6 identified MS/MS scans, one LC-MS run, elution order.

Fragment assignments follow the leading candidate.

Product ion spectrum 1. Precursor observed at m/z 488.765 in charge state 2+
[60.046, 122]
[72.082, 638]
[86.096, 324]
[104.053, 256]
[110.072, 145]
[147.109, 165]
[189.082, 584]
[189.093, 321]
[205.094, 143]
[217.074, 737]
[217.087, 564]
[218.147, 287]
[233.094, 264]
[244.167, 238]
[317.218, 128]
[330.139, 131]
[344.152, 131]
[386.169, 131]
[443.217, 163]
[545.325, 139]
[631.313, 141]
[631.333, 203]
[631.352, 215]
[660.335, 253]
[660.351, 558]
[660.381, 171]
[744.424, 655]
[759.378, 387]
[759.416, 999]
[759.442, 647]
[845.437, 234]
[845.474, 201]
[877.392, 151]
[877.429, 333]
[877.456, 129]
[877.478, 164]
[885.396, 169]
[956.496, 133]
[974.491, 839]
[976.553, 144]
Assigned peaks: 147.109 -> y1, 877.456 -> y8, 386.169 -> b4, 72.082 -> imm V, 86.096 -> imm L/I, 104.053 -> imm M
Candidate peptides:
- VGDNVTLMK, probability 0.90
Likely co-fragmented peptide: SEVDDLVAK, 2+, precursor 488.26. Ions: 217.087 -> b2, 218.147 -> y2, 317.218 -> y3, 545.325 -> y5, 660.351 -> y6, 759.416 -> y7

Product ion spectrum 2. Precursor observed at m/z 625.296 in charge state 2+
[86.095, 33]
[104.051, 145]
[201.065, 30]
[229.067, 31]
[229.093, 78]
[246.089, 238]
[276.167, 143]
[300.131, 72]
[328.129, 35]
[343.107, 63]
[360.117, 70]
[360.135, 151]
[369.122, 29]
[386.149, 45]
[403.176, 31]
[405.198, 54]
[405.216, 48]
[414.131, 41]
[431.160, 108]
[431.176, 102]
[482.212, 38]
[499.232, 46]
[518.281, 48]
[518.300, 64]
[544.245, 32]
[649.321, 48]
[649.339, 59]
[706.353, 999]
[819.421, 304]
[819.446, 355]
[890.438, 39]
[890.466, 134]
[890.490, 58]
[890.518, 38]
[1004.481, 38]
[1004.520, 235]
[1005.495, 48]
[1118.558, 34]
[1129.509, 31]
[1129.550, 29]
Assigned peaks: 276.167 -> y2, 405.216 -> y3, 518.300 -> y4, 649.339 -> y5, 706.353 -> y6, 819.446 -> y7, 890.466 -> y8, 1004.520 -> y9, 1118.558 -> y10, 246.089 -> b2, 360.135 -> b3, 431.176 -> b4, 544.245 -> b5, 229.067 -> b2-17, 343.107 -> b3-17, 414.131 -> b4-17, 403.176 -> a4, 229.093 -> int(NN), 300.131 -> int(NNA), 86.095 -> imm L/I, 104.051 -> imm M
Candidate peptides:
- MNNALGMIETR, probability 0.99

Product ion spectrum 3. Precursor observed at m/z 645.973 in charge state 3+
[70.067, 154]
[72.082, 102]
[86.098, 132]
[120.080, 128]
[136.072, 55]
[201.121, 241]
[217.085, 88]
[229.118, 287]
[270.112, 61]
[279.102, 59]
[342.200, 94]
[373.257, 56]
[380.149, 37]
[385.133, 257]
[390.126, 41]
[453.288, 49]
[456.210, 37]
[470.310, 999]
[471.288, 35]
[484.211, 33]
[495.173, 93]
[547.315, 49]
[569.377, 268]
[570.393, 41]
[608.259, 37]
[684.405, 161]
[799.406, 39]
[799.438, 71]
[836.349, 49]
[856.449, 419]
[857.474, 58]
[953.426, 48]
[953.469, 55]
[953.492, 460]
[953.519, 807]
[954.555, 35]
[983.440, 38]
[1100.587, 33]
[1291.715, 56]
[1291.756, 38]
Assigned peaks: 373.257 -> y3, 470.310 -> y4, 569.377 -> y5, 684.405 -> y6, 799.438 -> y7, 856.449 -> y8, 953.492 -> y9, 1100.587 -> y10, 229.118 -> b2, 342.200 -> b3, 836.349 -> b7, 983.440 -> b8, 453.288 -> y4-17, 201.121 -> a2, 217.085 -> int(SE), 270.112 -> int(PGD), 279.102 -> int(YD), 380.149 -> int(SEY), 385.133 -> int(PGDD), 484.211 -> int(PGDDV), 495.173 -> int(SEYD), 70.067 -> imm P, 72.082 -> imm V, 86.098 -> imm L/I, 120.080 -> imm F
Candidate peptides:
- DLLSEYDFPGDDVPVVR, probability 0.99

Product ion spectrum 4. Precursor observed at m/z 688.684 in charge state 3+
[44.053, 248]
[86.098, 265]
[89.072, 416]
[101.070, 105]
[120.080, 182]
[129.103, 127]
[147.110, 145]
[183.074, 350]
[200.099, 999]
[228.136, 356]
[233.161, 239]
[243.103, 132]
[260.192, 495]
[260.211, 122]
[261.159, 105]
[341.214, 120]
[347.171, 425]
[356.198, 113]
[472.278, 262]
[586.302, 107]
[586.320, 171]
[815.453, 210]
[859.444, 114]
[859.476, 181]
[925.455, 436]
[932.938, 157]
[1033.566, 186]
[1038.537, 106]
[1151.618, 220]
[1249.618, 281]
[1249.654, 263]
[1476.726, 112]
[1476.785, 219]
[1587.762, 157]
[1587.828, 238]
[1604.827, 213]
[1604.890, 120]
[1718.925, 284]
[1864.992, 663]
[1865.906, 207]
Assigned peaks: 147.110 -> y1, 260.192 -> y2, 472.278 -> y4, 586.320 -> y5, 1033.566 -> y9, 1249.654 -> y11, 1476.785 -> y13, 1604.827 -> y14, 859.444 -> y15^2, 1864.992 -> y16, 200.099 -> b2, 347.171 -> b3, 815.453 -> b7, 1249.618 -> b11, 129.103 -> y1-18, 228.136 -> y4-17^2, 1587.828 -> y14-17, 183.074 -> b2-17, 233.161 -> int(FL-28), 261.159 -> int(FL), 356.198 -> int(LQN), 86.098 -> imm L/I, 101.070 -> imm Q, 120.080 -> imm F
Candidate peptides:
- AQFLQNITDAFTKNPDLK, probability 0.99

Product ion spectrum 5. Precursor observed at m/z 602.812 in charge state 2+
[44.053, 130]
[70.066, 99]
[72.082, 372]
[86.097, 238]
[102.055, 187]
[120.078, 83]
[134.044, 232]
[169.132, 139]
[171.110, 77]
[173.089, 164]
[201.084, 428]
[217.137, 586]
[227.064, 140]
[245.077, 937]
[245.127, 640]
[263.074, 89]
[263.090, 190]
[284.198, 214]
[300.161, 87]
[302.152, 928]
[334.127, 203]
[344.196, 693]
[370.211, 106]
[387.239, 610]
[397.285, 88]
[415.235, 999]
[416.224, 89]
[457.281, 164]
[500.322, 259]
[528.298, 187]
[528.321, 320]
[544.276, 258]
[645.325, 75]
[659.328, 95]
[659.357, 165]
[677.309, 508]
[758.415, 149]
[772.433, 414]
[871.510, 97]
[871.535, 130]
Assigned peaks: 134.044 -> y1, 263.090 -> y2, 334.127 -> y3, 677.309 -> y6, 245.127 -> b2, 302.152 -> b3, 415.235 -> b4, 528.321 -> b5, 772.433 -> b7, 871.510 -> b8, 245.077 -> y2-18, 217.137 -> a2, 387.239 -> a4, 500.322 -> a5, 171.110 -> int(GL), 173.089 -> int(AE-28), 201.084 -> int(AE), 284.198 -> int(GLL), 344.196 -> int(PFV), 457.281 -> int(LPFV), 544.276 -> int(PFVAE), 70.066 -> imm P, 72.082 -> imm V, 86.097 -> imm L/I, 102.055 -> imm E, 120.078 -> imm F
Candidate peptides:
- IMGLLPFVAED, probability 0.99

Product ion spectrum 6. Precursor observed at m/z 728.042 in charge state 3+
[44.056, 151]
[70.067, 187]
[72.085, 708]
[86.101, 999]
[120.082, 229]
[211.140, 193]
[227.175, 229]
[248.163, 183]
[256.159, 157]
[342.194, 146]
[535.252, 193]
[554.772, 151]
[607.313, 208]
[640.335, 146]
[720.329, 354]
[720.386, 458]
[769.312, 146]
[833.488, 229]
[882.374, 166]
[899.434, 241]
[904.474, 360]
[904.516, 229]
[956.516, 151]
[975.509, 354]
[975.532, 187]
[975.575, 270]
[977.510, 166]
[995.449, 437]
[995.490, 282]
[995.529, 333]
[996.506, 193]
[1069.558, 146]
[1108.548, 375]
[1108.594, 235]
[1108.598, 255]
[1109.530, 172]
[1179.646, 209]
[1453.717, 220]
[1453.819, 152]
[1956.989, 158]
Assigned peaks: 248.163 -> y2, 720.386 -> y6, 833.488 -> y7, 904.474 -> y8, 975.532 -> y9, 227.175 -> b2, 995.490 -> b9, 1108.548 -> b10, 554.772 -> b10^2, 996.506 -> b9 iso1
Candidate peptides:
- LLETHNATDLVAALLNNMTK, probability 0.90

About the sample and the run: The study characterizes membrane vesicles shed by Lactobacillus species and compares the protein content of purified vesicles with that of the producing cell pellets. Vesicles and pellets were harvested at 60 h from anaerobic MRS cultures in biological triplicate and analysed by shotgun proteomics. Protein cleavage by trypsin. Data were collected on TripleTOF 5600.